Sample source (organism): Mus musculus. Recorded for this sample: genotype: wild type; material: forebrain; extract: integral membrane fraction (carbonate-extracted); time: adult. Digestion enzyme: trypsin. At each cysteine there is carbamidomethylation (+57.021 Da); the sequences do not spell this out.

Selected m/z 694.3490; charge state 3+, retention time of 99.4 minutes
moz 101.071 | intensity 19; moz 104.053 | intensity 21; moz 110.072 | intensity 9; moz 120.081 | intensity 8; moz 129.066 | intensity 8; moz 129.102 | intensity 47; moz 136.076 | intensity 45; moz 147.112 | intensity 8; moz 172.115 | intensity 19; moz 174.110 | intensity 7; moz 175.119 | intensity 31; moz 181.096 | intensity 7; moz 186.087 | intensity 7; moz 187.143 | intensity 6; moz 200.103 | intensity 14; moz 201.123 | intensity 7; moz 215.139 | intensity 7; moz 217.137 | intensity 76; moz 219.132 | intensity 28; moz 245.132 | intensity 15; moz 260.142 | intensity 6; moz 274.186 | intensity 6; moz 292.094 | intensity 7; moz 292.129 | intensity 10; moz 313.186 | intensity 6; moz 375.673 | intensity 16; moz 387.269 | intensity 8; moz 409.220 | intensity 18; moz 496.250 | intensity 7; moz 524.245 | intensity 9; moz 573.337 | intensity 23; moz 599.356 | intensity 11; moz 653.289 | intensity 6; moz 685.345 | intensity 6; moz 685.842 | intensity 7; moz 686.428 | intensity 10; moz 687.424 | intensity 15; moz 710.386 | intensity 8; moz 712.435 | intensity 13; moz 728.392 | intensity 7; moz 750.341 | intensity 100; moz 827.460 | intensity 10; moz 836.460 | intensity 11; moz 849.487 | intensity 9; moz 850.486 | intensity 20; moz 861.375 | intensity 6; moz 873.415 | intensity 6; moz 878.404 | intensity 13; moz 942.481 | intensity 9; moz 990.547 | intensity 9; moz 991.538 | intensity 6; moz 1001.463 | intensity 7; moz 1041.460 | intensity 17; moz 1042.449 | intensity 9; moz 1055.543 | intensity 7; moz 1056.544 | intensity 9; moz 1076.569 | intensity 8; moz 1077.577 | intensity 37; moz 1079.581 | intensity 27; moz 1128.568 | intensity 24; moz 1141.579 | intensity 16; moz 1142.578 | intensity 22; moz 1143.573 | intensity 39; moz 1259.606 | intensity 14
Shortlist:
1. GAGQTVTIIAQYQPEDYAR (confidence 99%)
PTMs: none; Elemental formula: C91H141N25O31; Monoisotopic mass: 2080.0225 Da; Intensity explained: 32%; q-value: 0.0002; Organism: Mus musculus
Peak assignments:
moz 101.071 | intensity 19 | label a2; moz 104.053 | intensity 21 | label ?; moz 110.072 | intensity 9 | label ?; moz 120.081 | intensity 8 | label ?; moz 129.066 | intensity 8 | label b2; moz 129.102 | intensity 47 | label ?; moz 136.076 | intensity 45 | label Y immonium; moz 147.112 | intensity 8 | label ?; moz 172.115 | intensity 19 | label ?; moz 174.110 | intensity 7 | label ?; moz 175.119 | intensity 31 | label y1; moz 181.096 | intensity 7 | label ?; moz 186.087 | intensity 7 | label b3; moz 187.143 | intensity 6 | label ?; moz 200.103 | intensity 14 | label ?; moz 201.123 | intensity 7 | label ?; moz 215.139 | intensity 7 | label ?; moz 217.137 | intensity 76 | label ?; moz 219.132 | intensity 28 | label ?; moz 245.132 | intensity 15 | label ?; moz 260.142 | intensity 6 | label ?; moz 274.186 | intensity 6 | label ?; moz 292.094 | intensity 7 | label ?; moz 292.129 | intensity 10 | label ?; moz 313.186 | intensity 6 | label internal IAQ; moz 375.673 | intensity 16 | label y6²⁺; moz 387.269 | intensity 8 | label ?; moz 409.220 | intensity 18 | label y3; moz 496.250 | intensity 7 | label b6-H2O; moz 524.245 | intensity 9 | label y4; moz 573.337 | intensity 23 | label ?; moz 599.356 | intensity 11 | label ?; moz 653.289 | intensity 6 | label y5; moz 685.345 | intensity 6 | label ?; moz 685.842 | intensity 7 | label ?; moz 686.428 | intensity 10 | label ?; moz 687.424 | intensity 15 | label ?; moz 710.386 | intensity 8 | label b8-H2O; moz 712.435 | intensity 13 | label ?; moz 728.392 | intensity 7 | label b8; moz 750.341 | intensity 100 | label y6; moz 827.460 | intensity 10 | label ?; moz 836.460 | intensity 11 | label ?; moz 849.487 | intensity 9 | label ?; moz 850.486 | intensity 20 | label ?; moz 861.375 | intensity 6 | label y7-NH3; moz 873.415 | intensity 6 | label ?; moz 878.404 | intensity 13 | label y7; moz 942.481 | intensity 9 | label ?; moz 990.547 | intensity 9 | label ?; moz 991.538 | intensity 6 | label ?; moz 1001.463 | intensity 7 | label ?; moz 1041.460 | intensity 17 | label y8; moz 1042.449 | intensity 9 | label ?; moz 1055.543 | intensity 7 | label ?; moz 1056.544 | intensity 9 | label ?; moz 1076.569 | intensity 8 | label ?; moz 1077.577 | intensity 37 | label ?; moz 1079.581 | intensity 27 | label ?; moz 1128.568 | intensity 24 | label ?; moz 1141.579 | intensity 16 | label ?; moz 1142.578 | intensity 22 | label ?; moz 1143.573 | intensity 39 | label ?; moz 1259.606 | intensity 14 | label ?